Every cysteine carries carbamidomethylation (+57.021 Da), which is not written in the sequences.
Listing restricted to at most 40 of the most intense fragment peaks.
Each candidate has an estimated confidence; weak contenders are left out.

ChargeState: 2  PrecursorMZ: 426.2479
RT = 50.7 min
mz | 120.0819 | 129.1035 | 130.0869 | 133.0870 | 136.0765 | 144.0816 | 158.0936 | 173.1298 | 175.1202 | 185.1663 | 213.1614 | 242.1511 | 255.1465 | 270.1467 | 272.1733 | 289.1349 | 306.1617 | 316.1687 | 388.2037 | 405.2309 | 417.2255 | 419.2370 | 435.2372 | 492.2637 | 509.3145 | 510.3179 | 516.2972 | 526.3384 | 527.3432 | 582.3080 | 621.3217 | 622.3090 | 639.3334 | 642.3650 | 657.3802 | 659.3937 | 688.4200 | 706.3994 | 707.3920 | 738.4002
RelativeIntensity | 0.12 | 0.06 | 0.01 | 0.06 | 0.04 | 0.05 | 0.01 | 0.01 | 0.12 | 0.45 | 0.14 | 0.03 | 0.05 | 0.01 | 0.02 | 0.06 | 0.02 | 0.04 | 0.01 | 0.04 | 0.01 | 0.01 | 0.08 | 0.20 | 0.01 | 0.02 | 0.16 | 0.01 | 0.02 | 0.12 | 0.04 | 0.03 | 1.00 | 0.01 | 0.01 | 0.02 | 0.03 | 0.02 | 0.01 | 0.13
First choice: LVFSVMR - confident, 99%
Chemical formula: C39H66N10O9S; Error: +9.1 ppm; Matched intensity: 72%; Order not shown by the fragments: none
Marked peaks: [(120.0819, "immonium F"), (158.0936, "y1-NH3"), (175.1202, "y1"), (185.1663, "a2"), (213.1614, "b2"), (289.1349, "y2-NH3"), (306.1617, "y2"), (388.2037, "y3-NH3"), (405.2309, "y3"), (492.2637, "y4"), (621.3217, "y5-H2O"), (622.3090, "y5-NH3"), (639.3334, "y5"), (738.4002, "y6")]

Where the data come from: Sample organism: Homo sapiens. Digest: trypsin. Peptides were fragmented with HCD.